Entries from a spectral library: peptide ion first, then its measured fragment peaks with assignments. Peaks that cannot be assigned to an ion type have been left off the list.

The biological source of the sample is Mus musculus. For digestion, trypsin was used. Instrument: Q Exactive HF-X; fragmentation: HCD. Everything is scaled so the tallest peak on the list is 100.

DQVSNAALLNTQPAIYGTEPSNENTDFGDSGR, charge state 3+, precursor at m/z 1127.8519
-----
  pic 244.093 / 21 [b2]
  pic 297.156 / 8 [internal-QPA]
  pic 319.172 / 15 [y3]
  pic 343.160 / 10 [b3]
  pic 491.222 / 11 [y5]
  pic 598.243 / 6 [b6-NH3]
  pic 615.274 / 16 [b6]
  pic 638.289 / 20 [y6]
  pic 686.309 / 11 [b7]
  pic 698.289 / 31 [y13²⁺]
  pic 782.368 / 12 [b8-NH3]
  pic 799.390 / 13 [b8]
  pic 854.363 / 9 [y8]
  pic 895.447 / 9 [b9-NH3]
  pic 912.486 / 15 [b9]
  pic 968.411 / 15 [y9]
  pic 1395.580 / 100 [y13]
  pic 1524.614 / 9 [y14]
  pic 1682.705 / 27 [y16]
  pic 1845.780 / 23 [y17]
  pic 2126.902 / 8 [y20]
-----
ID confidence: 99%

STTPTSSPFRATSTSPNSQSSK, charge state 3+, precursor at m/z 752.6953
-----
  pic 161.093 / 9 [y3²⁺]
  pic 171.077 / 36 [b2-H2O]
  pic 171.113 / 16 [internal-TP-CO]
  pic 189.087 / 12 [b2]
  pic 199.108 / 16 [internal-TP]
  pic 272.124 / 43 [b3-H2O]
  pic 321.177 / 9 [y3]
  pic 369.176 / 2 [b4-H2O]
  pic 373.173 / 3 [internal-PTSS]
  pic 374.184 / 9 [y7²⁺]
  pic 417.702 / 2 [y8²⁺]
  pic 449.234 / 3 [y4]
  pic 536.265 / 7 [y5]
  pic 656.320 / 24 [y19³⁺]
  pic 747.361 / 29 [y7]
  pic 797.894 / 27 [y15²⁺]
  pic 834.392 / 10 [y8]
  pic 841.409 / 21 [y16²⁺]
  pic 884.927 / 37 [y17²⁺]
  pic 935.451 / 42 [y9]
  pic 983.978 / 100 [y19²⁺]
  pic 1022.477 / 10 [y10]
  pic 1034.500 / 12 [y20²⁺]
  pic 1123.526 / 2 [y11]
-----
ID confidence: 99%

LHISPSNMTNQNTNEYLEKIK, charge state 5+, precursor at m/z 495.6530
-----
  pic 185.092 / 14 [internal-SP]
  pic 216.098 / 29 [internal-TN]
  pic 251.150 / 100 [b2]
  pic 260.197 / 24 [y2]
  pic 338.183 / 34 [internal-HIS]
  pic 364.236 / 51 [b3]
  pic 451.267 / 99 [b4]
  pic 517.337 / 36 [y4]
  pic 518.789 / 17 [y8²⁺]
  pic 569.312 / 21 [y9²⁺]
  pic 617.344 / 30 [b6-H2O]
  pic 617.823 / 15 [y10-NH3²⁺]
  pic 630.419 / 41 [y5]
  pic 731.385 / 15 [b7-H2O]
  pic 749.394 / 36 [b7]
  pic 793.484 / 37 [y6]
  pic 922.532 / 16 [y7]
  pic 1019.535 / 4 [y8-NH3]
  pic 1036.567 / 10 [y8]
  pic 1137.619 / 5 [y9]
  pic 1234.638 / 6 [y10-NH3]
-----
ID confidence: 99%